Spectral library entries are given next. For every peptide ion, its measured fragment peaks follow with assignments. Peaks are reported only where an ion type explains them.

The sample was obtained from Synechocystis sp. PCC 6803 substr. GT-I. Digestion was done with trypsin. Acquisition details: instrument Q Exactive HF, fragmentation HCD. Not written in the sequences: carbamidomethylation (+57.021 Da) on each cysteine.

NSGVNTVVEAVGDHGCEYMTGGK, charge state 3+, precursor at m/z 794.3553
173.129: 4% [internal-TV-CO]
174.088: 35% [a2]
184.072: 10% [b2-H2O]
185.056: 9% [b2-NH3]
198.087: 5% [internal-NT-H2O]
199.144: 4% [internal-VV]
201.124: 6% [internal-TV]
202.082: 100% [b2]
204.135: 10% [y2]
214.119: 5% [internal-VN]
216.098: 17% [internal-NT]
229.118: 5% [internal-VE]
241.093: 13% [b3-H2O]
242.077: 9% [b3-NH3]
244.129: 5% [y3-NH3]
259.104: 71% [b3]
261.156: 25% [y3]
271.140: 6% [internal-GVN]
297.155: 11% [internal-VNT-H2O]
300.156: 8% [internal-VEA]
315.166: 17% [internal-VNT]
330.177: 23% [a4]
340.161: 4% [b4-H2O]
341.145: 4% [b4-NH3]
358.172: 19% [b4]
362.203: 25% [y4]
372.188: 4% [internal-GVNT]
399.224: 7% [internal-VVEA]
414.235: 6% [internal-VNTV]
455.188: 4% [b5-NH3]
472.213: 5% [b5]
493.244: 11% [y5]
556.238: 5% [b6-NH3]
570.233: 8% [y10++]
655.310: 4% [b7-NH3]
656.256: 13% [y12++]
656.313: 10% [y6]
705.792: 17% [y13++]
741.312: 27% [y14++]
785.354: 5% [y7]
788.348: 4% [p-H2O+++]
796.828: 6% [y15-H2O++]
805.833: 33% [y15++]
846.361: 4% [y16-H2O++]
855.366: 79% [y16++]
904.897: 40% [y17++]
945.385: 6% [y8]
955.427: 24% [y18++]
1002.403: 24% [y9]
1003.432: 19% [y19-H2O++]
1003.939: 27% [y19-NH3++]
1012.440: 53% [y19++]
1061.979: 8% [y20++]
1081.488: 5% [y21-H2O++]
1081.983: 8% [y21-NH3++]
1090.493: 24% [y21++]
1139.467: 28% [y10]
1254.491: 10% [y11]
1311.510: 58% [y12]
1410.575: 19% [y13]
1481.614: 19% [y14]
1592.641: 5% [y15-H2O]
1610.656: 20% [y15]
1709.730: 14% [y16]
Confidence: very strong, 99%

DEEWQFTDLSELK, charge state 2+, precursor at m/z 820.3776
120.081: 79% [imm(F)]
129.102: 13% [y1-H2O]
147.113: 19% [y1]
159.092: 45% [imm(W)]
217.082: 52% [a2]
245.077: 92% [b2]
260.197: 15% [y2]
356.109: 12% [b3-H2O]
374.120: 76% [b3]
476.273: 23% [y4]
532.273: 32% [y9-NH3++]
560.199: 15% [b4]
589.357: 20% [y5]
704.386: 14% [y6]
805.431: 51% [y7]
952.499: 100% [y8]
1062.550: 11% [y9-H2O]
1063.535: 36% [y9-NH3]
1080.557: 58% [y9]
1266.637: 33% [y10]
Confidence: very strong, 99%

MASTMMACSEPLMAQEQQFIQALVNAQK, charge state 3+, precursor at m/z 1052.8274
240.098: 18% [internal-QE-H2O]
257.125: 12% [internal-QQ]
257.160: 11% [y2-H2O]
258.109: 15% [internal-QE]
258.145: 15% [y2-NH3]
275.171: 22% [y2]
313.187: 9% [internal-IQA]
329.145: 11% [internal-AQE]
342.184: 11% [internal-PLM]
346.209: 31% [y3]
368.157: 15% [internal-QEQ-H2O]
373.155: 13% [b4-H2O]
386.166: 10% [internal-QEQ]
413.220: 10% [internal-PLMA]
443.225: 13% [y4-NH3]
460.252: 100% [y4]
504.194: 21% [b5-H2O]
522.207: 23% [b5]
541.281: 17% [internal-PLMAQ]
542.294: 15% [y5-NH3]
559.320: 64% [y5]
635.237: 14% [b6-H2O]
653.245: 11% [b6]
670.324: 15% [internal-PLMAQE]
672.405: 51% [y6]
706.271: 11% [b7-H2O]
724.284: 17% [b7]
743.442: 77% [y7]
854.474: 33% [y8-NH3]
866.303: 9% [b8-H2O]
871.500: 91% [y8]
884.312: 13% [b8]
971.341: 9% [b9]
984.585: 79% [y9]
1029.044: 16% [y18++]
1082.377: 23% [b10-H2O]
1100.389: 32% [b10]
1131.653: 88% [y10]
1242.682: 16% [y11-NH3]
1259.712: 43% [y11]
1292.511: 8% [b12-H2O]
1310.525: 26% [b12]
1370.748: 17% [y12-NH3]
1371.749: 18% [y12-NH3 M+1]
1387.776: 26% [y12]
1441.572: 10% [b13]
1442.571: 10% [b13 M+1]
1499.792: 12% [y13-NH3]
1516.816: 29% [y13]
1627.838: 10% [y14-NH3]
1644.868: 13% [y14]
1715.907: 16% [y15]
Confidence: very strong, 99%